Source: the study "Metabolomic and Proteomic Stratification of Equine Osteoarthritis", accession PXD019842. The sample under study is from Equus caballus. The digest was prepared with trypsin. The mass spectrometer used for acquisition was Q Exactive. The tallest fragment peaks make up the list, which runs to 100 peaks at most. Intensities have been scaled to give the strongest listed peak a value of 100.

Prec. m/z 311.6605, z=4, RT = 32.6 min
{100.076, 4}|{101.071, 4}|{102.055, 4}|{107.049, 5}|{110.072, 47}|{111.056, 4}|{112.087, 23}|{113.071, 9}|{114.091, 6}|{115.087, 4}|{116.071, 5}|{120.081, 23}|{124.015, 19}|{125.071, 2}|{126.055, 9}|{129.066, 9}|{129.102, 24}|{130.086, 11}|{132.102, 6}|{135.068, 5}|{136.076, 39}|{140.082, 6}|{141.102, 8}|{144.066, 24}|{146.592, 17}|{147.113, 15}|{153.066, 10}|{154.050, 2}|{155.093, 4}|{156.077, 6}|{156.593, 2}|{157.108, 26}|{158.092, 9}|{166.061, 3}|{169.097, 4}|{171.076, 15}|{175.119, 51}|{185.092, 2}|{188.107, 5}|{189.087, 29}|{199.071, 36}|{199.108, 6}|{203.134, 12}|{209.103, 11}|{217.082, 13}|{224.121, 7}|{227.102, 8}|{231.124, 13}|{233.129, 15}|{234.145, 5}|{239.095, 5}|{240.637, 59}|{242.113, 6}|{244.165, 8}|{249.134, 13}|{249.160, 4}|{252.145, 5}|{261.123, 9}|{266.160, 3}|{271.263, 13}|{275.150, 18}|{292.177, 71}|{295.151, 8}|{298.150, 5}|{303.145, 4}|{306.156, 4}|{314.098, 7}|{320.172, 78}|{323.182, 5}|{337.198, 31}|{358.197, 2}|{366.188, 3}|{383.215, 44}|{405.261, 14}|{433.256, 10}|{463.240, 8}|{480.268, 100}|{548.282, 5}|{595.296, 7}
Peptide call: RYIDTDPAHR - very strong, 99%
Elemental formula: C53H82N18O17
Calculated monoisotopic mass: 1242.6105 Da
Precursor error: +1.9 ppm
Intensity explained: 61%
Cleavages seen: 8 of 9
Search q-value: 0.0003
Interpreted peaks: 480.268 y4; 320.172 b2; 292.177 a2; 240.637 y4 2+; 175.119 y1; 110.072 imm H; 383.215 y3; 136.076 imm Y; 199.071 internal DT-H2O; 189.087 internal DT-CO; 157.108 y1-H2O; 112.087 imm R-NH3; 405.261 a3; 217.082 internal DT; 209.103 internal AH; 433.256 b3; 158.092 y1-NH3; 463.240 y4-NH3; 141.102 internal PA-CO; 295.151 y2-NH3; 595.296 y5; 298.150 y5 2+; 548.282 b4; 303.145 b2-NH3; 306.156 internal PAH; 169.097 internal PA; 366.188 y3-NH3; 156.593 y2 2+